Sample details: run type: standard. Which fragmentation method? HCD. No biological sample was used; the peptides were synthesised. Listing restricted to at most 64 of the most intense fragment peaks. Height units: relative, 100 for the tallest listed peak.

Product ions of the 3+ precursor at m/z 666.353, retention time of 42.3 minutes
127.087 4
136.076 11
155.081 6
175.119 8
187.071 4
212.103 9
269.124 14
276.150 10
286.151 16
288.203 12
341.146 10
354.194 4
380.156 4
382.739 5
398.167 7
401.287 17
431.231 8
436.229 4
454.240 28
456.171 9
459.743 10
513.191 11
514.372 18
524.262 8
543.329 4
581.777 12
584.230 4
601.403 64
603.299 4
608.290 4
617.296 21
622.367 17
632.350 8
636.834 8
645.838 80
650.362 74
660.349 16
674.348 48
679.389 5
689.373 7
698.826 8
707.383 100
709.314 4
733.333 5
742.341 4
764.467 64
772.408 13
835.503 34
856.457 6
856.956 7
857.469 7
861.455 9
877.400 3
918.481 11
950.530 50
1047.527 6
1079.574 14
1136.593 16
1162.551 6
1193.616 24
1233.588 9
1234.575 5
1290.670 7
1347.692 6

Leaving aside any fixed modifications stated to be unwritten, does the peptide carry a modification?
None to report.

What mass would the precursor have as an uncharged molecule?
Subtract 1.00728 from the m/z and multiply the result by 3: 1996.037 Da.

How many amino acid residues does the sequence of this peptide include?
Peptide length = 19 residues.

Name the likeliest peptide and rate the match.
1) ERPAPVGPGGEDAYSLLLR, probability 99%

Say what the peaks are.
127.087: int GP-CO
136.076: immonium Y
155.081: int GP
175.119: y_1
187.071: int GE
212.103: int GPG
269.124: b_2-NH3
276.150: b_5++
286.151: b_2
288.203: y_2
341.146: int PGGE
354.194: b_7++
382.739: y_6++
401.287: y_3
431.231: b_9++
436.229: b_4-H2O
454.240: b_4
456.171: int PGGED
459.743: b_10++
514.372: y_4
524.262: b_11++
581.777: b_12++
601.403: y_5
608.290: b_13-H2O++
617.296: b_13++
622.367: a_6
632.350: b_6-H2O
636.834: y_12-H2O++
645.838: y_12++
650.362: b_6
660.349: prec-H2O+++
674.348: y_13++
679.389: a_7
689.373: b_7-H2O
698.826: b_14++
707.383: b_7
733.333: b_15-H2O++
742.341: b_15++
764.467: y_6
772.408: y_15++
835.503: y_7
856.457: y_17++
856.956: y_17++ iso1
861.455: b_9
918.481: b_10
950.530: y_8
1047.527: b_11
1079.574: y_9
1136.593: y_10
1162.551: b_12
1193.616: y_11
1233.588: b_13
1290.670: y_12
1347.692: y_13